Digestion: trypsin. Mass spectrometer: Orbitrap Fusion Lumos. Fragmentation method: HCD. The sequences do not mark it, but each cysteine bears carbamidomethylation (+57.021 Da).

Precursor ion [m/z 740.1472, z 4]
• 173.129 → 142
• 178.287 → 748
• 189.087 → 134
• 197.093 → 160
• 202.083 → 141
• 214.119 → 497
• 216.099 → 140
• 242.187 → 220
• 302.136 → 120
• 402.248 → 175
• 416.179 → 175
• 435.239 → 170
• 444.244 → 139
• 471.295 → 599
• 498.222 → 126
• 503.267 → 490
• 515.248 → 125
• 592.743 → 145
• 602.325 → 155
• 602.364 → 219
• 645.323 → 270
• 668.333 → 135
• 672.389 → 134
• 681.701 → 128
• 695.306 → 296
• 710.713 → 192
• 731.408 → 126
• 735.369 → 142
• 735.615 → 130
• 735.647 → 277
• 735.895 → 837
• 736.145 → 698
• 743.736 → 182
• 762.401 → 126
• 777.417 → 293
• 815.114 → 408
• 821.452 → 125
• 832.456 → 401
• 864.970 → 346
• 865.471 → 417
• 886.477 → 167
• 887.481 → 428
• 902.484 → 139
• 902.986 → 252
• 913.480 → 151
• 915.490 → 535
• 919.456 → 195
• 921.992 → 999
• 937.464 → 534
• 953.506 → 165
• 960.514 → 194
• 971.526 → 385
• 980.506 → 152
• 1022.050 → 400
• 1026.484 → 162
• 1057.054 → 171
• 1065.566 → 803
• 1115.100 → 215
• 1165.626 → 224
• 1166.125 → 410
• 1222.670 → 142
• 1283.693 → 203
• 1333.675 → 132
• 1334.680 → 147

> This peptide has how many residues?
It contains 27 residues.

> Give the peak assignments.
- y(14)++, 821.452
- y(15)++ +S, 864.970
- y(16)++ +N, 921.992
- y(17)++ +V, 971.526
- y(18)++ +T, 1022.050
- y(18)+++, 681.701
- y(19)++ +S, 1065.566
- y(19)+++, 710.713
- y(20)++ +V, 1115.100
- y(20)+++, 743.736
- y(21)++ +T, 1165.626
- y(21)+++, 777.417
- y(22)+++ +L, 815.114
- y(24)+++ +DV, 886.477
- y(26)+++ +NS, 953.506
- b(2) +VN, 214.119
- b(4) +SD, 416.179
- b(5) +V, 515.248
- b(9), 915.490
- y(16)-NH3++, 913.480
- y(19)-NH3++, 1057.054
- b(2)-NH3, 197.093
- b(5)-NH3, 498.222
- a(9), 887.481
- precursor-H2O++++, 735.647
- precursor-NH3++++, 735.895
- internal ST, 189.087
- internal NS, 202.083
- internal SQ, 216.099
- internal SDV, 302.136
- precursor-NH3++++ isotope, 736.145
- y(15)++ isotope, 865.471
- y(21)++ isotope, 1166.125

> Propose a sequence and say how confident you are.
VNSDVLTVSTVNSQDQVTQKPLRDSVK
ID confidence: very strong, 99%

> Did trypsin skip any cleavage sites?
After R23; 1 in total.

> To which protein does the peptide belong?
DNA-binding protein Fis (fis, P0A6R5), residues 6 to 32.